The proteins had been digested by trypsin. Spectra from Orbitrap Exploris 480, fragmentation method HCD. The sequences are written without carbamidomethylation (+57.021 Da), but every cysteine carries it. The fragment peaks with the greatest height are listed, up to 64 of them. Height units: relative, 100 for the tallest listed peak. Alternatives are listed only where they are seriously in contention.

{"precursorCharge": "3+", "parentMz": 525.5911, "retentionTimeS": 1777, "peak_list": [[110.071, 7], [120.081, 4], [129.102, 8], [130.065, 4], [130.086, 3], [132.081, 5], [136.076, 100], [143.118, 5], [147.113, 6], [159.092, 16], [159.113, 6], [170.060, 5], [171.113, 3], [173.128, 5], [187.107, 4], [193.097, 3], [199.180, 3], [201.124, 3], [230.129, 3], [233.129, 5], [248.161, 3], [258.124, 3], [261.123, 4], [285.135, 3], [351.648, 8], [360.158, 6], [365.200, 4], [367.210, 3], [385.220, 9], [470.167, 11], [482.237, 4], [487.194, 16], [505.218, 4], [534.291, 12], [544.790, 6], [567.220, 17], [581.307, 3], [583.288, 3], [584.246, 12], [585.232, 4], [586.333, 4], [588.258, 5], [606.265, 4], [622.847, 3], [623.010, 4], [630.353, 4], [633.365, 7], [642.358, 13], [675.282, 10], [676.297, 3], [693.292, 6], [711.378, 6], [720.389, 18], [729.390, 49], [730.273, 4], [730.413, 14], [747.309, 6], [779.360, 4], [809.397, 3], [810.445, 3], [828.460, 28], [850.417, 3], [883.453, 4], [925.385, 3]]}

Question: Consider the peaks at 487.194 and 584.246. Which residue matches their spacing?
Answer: Taking the difference yields 97.052, in agreement with proline (P), residue mass 97.053.

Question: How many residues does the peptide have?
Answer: It has 14 residues.

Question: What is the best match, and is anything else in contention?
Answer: WADNPYVSGTVHTK
How sure: 99%

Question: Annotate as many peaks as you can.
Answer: 110.07: imm(H), 129.10: y1-H2O+, 130.09: y1-NH3+, 136.08: imm(Y), 147.11: y1+, 159.09: imm(W), 159.11: internal VS-CO, 173.13: internal TV-CO, 187.11: internal VS, 201.12: internal TV, 230.13: a2+, 233.13: internal PY-CO, 248.16: y2+, 258.12: b2+, 261.12: internal PY, 365.20: y7++, 367.21: y3-H2O+, 385.22: y3+, 470.17: b4-NH3+, 487.19: b4+, 544.79: y10++, 567.22: b5-NH3+, 584.25: b5+, 642.36: y6+, 711.38: y7-H2O+, 729.39: y7+, 747.31: b6+, 810.45: y8-H2O+, 828.46: y8+

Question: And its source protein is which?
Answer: VPS10 domain-containing receptor SorCS2 (Sorcs2, Q9EPR5), residues 507 to 520.

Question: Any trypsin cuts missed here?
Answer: No missed cleavages.

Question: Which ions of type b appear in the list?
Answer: b2, b4, b5 and b6.

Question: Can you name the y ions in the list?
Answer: y1, y2, y3, y6, y7, y8 and y10.